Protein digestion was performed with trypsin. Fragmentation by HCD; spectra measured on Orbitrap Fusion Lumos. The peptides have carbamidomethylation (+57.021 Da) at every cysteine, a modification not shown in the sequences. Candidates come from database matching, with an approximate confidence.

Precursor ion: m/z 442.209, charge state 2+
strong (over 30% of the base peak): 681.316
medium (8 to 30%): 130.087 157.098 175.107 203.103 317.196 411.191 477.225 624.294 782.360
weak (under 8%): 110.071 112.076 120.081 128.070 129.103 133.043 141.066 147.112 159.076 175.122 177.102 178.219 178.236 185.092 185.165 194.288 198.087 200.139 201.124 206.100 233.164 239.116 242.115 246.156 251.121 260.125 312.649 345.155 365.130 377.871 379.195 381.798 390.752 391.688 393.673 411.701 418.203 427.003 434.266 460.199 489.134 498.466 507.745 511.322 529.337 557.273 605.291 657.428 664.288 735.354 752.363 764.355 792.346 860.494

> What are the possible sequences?
1. TTGFCAAR (almost certain)

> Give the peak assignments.
120.08 imm. F, 133.04 imm. C(cam), 141.07 internal TG-H2O, 159.08 internal TG, 175.11 a2, 175.12 y1, 185.09 b2-H2O, 203.10 b2, 239.12 y4++, 242.12 b3-H2O, 246.16 y2, 260.13 b3, 312.65 y5++, 317.20 y3, 365.13 internal GFC, 391.69 y7++, 460.20 y4-NH3, 477.23 y4, 624.29 y5, 664.29 y6-NH3, 681.32 y6, 764.36 y7-H2O, 782.36 y7

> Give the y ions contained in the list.
y1, y2, y3, y4, y5, y6 and y7.